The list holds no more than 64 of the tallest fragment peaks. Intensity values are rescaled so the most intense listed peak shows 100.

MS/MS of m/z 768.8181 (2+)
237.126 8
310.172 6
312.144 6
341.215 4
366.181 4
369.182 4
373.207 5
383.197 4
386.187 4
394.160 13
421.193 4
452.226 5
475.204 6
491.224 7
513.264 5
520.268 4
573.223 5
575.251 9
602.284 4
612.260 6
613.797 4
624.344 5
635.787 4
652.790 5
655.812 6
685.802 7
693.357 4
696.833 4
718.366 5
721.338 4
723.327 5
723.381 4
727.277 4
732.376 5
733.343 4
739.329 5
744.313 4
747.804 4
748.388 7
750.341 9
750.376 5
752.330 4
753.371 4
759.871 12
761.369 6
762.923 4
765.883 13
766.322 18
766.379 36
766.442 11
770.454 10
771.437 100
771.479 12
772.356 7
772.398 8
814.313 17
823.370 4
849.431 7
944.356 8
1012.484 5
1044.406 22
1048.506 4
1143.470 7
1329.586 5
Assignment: TYEVTESDYNC[Carbamidomethyl]R
P(correct): 90%
Monoisotopic mass: 1535.6198 Da
Error: +1.2 ppm
Intensity explained: 15%
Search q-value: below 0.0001
Precursor neutral mass: 1535.622 Da
Fragment assignments: 1044.406 (y8); 814.313 (y6); 394.160 (b3); 237.126 (a2); 1143.470 (y9); 612.260 (y4); 723.327 (b6); 727.277 (y5)

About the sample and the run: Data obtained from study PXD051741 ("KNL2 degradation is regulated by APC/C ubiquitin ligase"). In terms of species, the sample is from Arabidopsis thaliana. Sample details: extract: IgG bead affinity purification, in-gel tryptic digest. The sample was digested using trypsin. Spectra from maXis.